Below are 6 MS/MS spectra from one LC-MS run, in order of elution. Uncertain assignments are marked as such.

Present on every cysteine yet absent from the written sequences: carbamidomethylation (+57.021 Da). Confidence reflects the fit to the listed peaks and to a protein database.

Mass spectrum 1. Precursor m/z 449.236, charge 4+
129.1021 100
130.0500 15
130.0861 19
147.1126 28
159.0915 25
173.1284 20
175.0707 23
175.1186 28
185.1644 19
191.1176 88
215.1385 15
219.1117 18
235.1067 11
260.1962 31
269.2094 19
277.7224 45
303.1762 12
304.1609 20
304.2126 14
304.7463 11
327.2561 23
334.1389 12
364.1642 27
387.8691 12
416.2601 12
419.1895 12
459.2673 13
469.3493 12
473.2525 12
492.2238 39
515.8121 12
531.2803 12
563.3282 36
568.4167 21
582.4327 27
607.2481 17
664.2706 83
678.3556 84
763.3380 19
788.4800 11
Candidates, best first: {"DSDKSTEIESLKAEIK as its M+1 isotope": "very likely, 90%"}
Peak assignments: y1-H2O+ 129.1021 | y1-NH3+ 130.0861 | y1+ 147.1126 | a2+ 175.0707 | y2+ 260.1962 | y8++ 459.2673 | y9++ 515.8121 | y7+ 788.4800

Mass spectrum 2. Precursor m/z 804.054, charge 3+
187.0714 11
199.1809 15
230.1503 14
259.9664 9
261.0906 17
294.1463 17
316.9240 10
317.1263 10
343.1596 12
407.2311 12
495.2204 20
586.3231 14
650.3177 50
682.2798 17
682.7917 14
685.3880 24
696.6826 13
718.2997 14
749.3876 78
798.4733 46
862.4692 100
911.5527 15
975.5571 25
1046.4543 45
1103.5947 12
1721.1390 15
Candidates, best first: {"SPCSTIASNAGMEGAIIVDQIM(ox)K as its M+1 isotope": "very likely, 90%"}
Peak assignments: int EG 187.0714 | y2-CH4SO+ 230.1503 | int ME 261.0906 | y2+ 294.1463 | a3+ 317.1263 | int VDQ 343.1596 | y3+ 407.2311 | y5+ 650.3177 | y6-CH4SO+ 685.3880 | y6+ 749.3876 | y7-CH4SO+ 798.4733 | y7+ 862.4692 | y8-CH4SO+ 911.5527 | y8+ 975.5571 | b11+ 1046.4543 | y10+ 1103.5947

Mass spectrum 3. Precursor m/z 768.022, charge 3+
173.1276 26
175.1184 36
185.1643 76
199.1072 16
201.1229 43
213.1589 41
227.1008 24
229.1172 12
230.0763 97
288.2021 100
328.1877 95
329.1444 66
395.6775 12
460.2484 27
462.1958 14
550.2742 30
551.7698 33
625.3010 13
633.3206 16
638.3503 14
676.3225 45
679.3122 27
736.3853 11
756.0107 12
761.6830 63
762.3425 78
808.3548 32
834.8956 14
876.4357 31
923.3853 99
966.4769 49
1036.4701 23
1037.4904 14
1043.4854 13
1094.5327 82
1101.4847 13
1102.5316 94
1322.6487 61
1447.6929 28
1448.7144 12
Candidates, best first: {"QSGCSIKIEDFIDEESCKR as its M+1 isotope": "very likely, 90%"}
Peak assignments: y1+ 175.1184 | y6-H2O++ 395.6775 | y7++ 462.1958 | y4+ 550.2742 | y5+ 679.3122 | prec-H2O+++ 761.6830 | y12-NH3++ 762.3425 | y6+ 808.3548 | y13++ 834.8956 | y7+ 923.3853 | y8+ 1036.4701 | y17++ 1043.4854 | b10-NH3+ 1101.4847

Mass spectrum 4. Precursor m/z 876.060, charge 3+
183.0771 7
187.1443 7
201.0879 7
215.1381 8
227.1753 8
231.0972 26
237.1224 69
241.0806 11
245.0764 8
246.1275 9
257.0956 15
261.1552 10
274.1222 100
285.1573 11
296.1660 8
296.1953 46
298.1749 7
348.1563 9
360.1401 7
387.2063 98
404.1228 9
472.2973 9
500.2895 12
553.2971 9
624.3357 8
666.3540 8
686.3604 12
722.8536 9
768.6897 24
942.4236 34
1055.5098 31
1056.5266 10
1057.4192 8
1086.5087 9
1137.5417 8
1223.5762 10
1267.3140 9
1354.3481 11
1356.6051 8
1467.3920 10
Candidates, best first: {"LCLLGETETSVEVMDHTNTEEAF as its M+1 isotope": "toss-up, 55%", "LCLLGETETSVEVMDHTN(deam)TEEAF": "long shot, 5%", "anything else": "toss-up, 40%"}
Peak assignments (top candidate): int EA-H2O 183.0771 | int EA 201.0879 | int LL 227.1753 | int ET 231.0972 | y2+ 237.1224 | a2+ 246.1275 | b2+ 274.1222 | y3-H2O+ 348.1563 | int ETE 360.1401 | b3+ 387.2063 | a4+ 472.2973 | b4+ 500.2895 | b6+ 686.3604 | b10-H2O+ 1086.5087

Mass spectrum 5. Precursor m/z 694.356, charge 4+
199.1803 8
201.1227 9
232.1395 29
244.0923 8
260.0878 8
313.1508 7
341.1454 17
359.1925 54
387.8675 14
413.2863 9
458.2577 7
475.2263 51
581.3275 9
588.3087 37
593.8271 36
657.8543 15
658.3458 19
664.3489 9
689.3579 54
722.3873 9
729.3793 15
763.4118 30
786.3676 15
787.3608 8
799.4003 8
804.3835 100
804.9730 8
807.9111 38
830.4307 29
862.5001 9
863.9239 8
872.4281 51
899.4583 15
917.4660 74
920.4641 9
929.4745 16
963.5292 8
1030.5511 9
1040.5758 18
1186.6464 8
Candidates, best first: {"KVGKPTAEFLDQQGDEILDTLNEGR as its M+1 isotope": "very likely, 90%"}
Peak assignments: y2+ 232.1395 | int DQ 244.0923 | b4+ 413.2863 | y4+ 475.2263 | y5+ 588.3087 | b11++ 593.8271 | b12++ 657.8543 | y6+ 689.3579 | y7-H2O+ 786.3676 | y7-NH3+ 787.3608 | b15-NH3++ 799.4003 | y7+ 804.3835 | b15++ 807.9111 | b16-NH3++ 863.9239 | b16++ 872.4281 | y8-H2O+ 899.4583 | y8+ 917.4660 | b17-NH3++ 920.4641 | y9+ 1030.5511 | b11+ 1186.6464

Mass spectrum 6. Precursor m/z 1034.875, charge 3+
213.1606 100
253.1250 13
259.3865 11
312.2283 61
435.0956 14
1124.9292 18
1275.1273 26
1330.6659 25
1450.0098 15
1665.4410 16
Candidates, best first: {"VLVLQDECEQSLENIEELKSEIELLK as its M+2 isotope": "toss-up, 55%", "anything else": "toss-up, 45%"}
Peak assignments: b2+ 213.1606 | b3+ 312.2283

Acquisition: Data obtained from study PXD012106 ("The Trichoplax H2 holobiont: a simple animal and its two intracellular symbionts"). Species sampled: Trichoplax sp. H2. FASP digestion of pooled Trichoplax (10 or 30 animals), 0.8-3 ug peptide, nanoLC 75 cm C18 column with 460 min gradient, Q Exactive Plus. Recorded for this sample: material: whole animals. Enzyme: trypsin. Which fragmentation method? HCD.